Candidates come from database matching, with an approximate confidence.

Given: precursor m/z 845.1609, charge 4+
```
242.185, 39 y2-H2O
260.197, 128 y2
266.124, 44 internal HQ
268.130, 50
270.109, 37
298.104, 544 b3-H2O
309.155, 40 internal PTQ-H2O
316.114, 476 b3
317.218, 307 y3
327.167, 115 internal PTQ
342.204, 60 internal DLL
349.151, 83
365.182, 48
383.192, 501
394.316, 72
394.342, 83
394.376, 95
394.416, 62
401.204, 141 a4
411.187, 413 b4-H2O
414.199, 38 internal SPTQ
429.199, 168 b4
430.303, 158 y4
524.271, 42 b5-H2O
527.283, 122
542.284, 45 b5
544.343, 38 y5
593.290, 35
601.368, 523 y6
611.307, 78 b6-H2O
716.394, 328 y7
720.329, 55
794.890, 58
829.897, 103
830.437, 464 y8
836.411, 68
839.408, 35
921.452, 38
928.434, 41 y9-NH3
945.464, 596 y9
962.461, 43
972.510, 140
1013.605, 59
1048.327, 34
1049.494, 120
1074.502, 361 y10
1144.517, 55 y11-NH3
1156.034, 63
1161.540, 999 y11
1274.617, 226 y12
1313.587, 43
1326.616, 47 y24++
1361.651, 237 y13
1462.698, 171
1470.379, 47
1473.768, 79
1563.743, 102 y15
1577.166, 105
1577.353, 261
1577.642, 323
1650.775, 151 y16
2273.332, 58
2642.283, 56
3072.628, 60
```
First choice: EADLLSPTQIHQEQHSTTSLSEDNN[Deamidated]GNIGLK
Probability correct: 99%
Close rivals: none close
Mods: deamidation on N25
Precursor error: +3.7 ppm
Explained intensity: 69%
Bond coverage: 18 of 30
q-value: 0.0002
Stretches of unproven order: E1-D3, S6-P7, T8-H15, L30-K31

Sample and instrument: The biological source of the sample is Schistosoma mansoni. Recorded for this sample: material: esophageal fragment; time: adult, 45 days after mouse infection. Digestion was done with trypsin.